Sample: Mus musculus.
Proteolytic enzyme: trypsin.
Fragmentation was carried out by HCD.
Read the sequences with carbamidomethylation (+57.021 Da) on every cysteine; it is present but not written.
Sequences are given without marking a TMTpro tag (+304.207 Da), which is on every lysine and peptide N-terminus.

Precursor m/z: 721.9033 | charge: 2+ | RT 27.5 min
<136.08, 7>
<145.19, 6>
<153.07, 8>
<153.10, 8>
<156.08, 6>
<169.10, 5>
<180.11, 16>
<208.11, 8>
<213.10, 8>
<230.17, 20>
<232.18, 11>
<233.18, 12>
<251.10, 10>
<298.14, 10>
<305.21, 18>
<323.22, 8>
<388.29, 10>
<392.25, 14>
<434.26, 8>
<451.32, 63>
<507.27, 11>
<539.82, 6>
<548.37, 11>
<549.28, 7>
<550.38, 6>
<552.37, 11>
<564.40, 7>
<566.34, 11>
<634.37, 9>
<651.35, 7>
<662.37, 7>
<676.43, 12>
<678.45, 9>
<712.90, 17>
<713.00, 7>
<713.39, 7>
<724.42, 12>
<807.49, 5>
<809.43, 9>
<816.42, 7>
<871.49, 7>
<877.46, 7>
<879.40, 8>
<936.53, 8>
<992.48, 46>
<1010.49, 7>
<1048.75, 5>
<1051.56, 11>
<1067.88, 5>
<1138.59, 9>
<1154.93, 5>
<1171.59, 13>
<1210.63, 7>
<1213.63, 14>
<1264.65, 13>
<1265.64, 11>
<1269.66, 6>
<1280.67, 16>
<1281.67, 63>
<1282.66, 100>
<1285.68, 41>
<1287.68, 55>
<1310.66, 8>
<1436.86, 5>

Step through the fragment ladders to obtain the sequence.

For precursor m/z 721.9033 and charge 2+: neutral mass 1441.792 Da.

From the C-terminus, the y series, with water plus one proton (19.018) as its origin:
y1 451.32: +432.30 = K(+304.21)
y2 564.40: +113.08 = L/I
y3 678.45: +114.05 = N
y4 807.49: +129.04 = E
y5 936.53: +129.04 = E
y6 1051.56: +115.03 = D
Delta (MH+ - last y): 391.24 = S with the terminal +304.21

Series: b; read from: N-terminus; start: a proton (1.007):
b1 392.25: +391.24 = S with the terminal +304.21
b2 507.27: +115.02 = D
b? 879.40: +372.13 = a gap of unknown composition
b? 992.48: +113.08 = L/I
Last b ion to whole peptide (MH+, less water): 432.31 = K(+304.21)

The peptide comes out as SDEENLK, calculated mass 1441.791 Da. The steps do not tell L from I, so the letters chosen there are not shown by the ladders.

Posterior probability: 0.98
Annotated peaks: {"451.32": "y1", "564.40": "y2", "678.45": "y3", "807.49": "y4", "936.53": "y5", "1051.56": "y6", "392.25": "b1", "507.27": "b2", "879.40": "b5", "992.48": "b6", "712.90": "precursor-18^2", "713.39": "precursor-17^2", "305.21": "cleaved tag"}